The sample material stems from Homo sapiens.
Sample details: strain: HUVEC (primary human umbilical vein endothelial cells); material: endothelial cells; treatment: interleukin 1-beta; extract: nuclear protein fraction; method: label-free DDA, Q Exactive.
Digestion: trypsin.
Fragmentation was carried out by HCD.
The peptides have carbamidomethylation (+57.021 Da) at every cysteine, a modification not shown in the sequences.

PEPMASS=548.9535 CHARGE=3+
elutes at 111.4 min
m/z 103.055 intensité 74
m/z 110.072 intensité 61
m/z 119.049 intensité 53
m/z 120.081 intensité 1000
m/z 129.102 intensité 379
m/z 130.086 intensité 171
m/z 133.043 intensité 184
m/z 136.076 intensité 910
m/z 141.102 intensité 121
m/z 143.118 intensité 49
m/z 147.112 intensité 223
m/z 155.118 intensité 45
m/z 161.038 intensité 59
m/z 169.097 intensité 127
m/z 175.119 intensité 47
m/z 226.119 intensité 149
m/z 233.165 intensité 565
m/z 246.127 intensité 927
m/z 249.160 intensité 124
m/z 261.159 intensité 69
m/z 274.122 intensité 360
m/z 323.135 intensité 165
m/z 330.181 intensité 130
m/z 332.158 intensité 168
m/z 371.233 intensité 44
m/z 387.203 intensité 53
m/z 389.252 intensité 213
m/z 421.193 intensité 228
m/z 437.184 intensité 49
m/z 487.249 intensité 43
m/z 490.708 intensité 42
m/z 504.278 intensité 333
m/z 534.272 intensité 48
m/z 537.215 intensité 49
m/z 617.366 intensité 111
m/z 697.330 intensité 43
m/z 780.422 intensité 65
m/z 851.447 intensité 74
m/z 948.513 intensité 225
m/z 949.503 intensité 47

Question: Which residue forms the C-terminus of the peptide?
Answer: Lysine, K.

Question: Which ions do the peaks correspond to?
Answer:
m/z 147.112: y1 +K
m/z 389.252: y3 +NK
m/z 504.278: y4 +N[+0.9840]
m/z 617.366: y5 +L
m/z 780.422: y6 +Y
m/z 851.447: y7 +A
m/z 948.513: y8 +P
m/z 261.159: b2 +FI
m/z 421.193: b3 +C
m/z 534.272: b4 +I
m/z 697.330: b5 +Y
m/z 129.102: y1-H2O
m/z 130.086: y1-NH3
m/z 487.249: y4-NH3
m/z 233.165: a2
m/z 141.102: internal-PA-CO
m/z 169.097: internal-PA
m/z 246.127: internal-IC-CO
m/z 274.122: internal-IC
m/z 332.158: internal-YPA
m/z 387.203: internal-ICI
m/z 437.184: internal-CIY
m/z 120.081: imm. F
m/z 133.043: imm. C(cam)
m/z 136.076: imm. Y

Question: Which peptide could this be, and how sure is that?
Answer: FICIYPAYLN[+0.9840]NKK
Estimated probability: 0.95
Other possibilities: FICIYPAYLNN[+0.9840]KK, probability 0.05